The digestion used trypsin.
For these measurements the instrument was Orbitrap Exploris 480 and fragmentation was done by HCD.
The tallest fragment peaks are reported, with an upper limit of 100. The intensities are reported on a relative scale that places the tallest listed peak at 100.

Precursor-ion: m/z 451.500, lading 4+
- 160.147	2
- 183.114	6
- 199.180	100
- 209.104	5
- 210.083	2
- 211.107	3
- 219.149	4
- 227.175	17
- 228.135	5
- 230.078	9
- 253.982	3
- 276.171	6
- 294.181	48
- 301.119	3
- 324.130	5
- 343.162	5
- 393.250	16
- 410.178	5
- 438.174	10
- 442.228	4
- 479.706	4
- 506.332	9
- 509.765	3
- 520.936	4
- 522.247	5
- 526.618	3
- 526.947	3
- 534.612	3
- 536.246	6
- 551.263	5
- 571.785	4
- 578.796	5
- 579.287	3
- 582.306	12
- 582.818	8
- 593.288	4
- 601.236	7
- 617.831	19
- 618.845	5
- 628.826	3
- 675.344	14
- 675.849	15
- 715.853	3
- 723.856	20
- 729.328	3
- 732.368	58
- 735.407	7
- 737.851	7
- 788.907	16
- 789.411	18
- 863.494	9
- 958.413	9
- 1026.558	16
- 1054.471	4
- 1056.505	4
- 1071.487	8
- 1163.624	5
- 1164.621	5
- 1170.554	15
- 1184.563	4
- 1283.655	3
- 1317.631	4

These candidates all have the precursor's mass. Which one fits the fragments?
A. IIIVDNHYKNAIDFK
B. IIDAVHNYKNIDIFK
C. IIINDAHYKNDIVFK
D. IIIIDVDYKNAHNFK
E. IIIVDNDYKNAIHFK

Option: C; peptide: IIINDAHYKNDIVFK. Series b and y, matched ions: 4 for A, 3 for B, 13 for C, 4 for D and 4 for E.

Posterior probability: 99%
Ions assigned:
y2+: 294.181
y3+: 393.250
y4+: 506.332
y6+: 735.407
y7+: 863.494
y8+: 1026.558
y9+: 1163.624
y9++: 582.306
y10++: 617.831
y11++: 675.344
y12++: 732.368
y13++: 788.907
b2+: 227.175
y2-H2O+: 276.171
y12-NH3++: 723.856
b10-H2O+: 1164.621
b10-H2O++: 582.818
a2+: 199.180
AH internal: 209.104
IN internal: 228.135
ND internal: 230.078
DAH internal: 324.130
IND internal: 343.162
NDAH internal: 438.174
NDIV internal: 442.228
y11++ isotope: 675.849
y13++ isotope: 789.411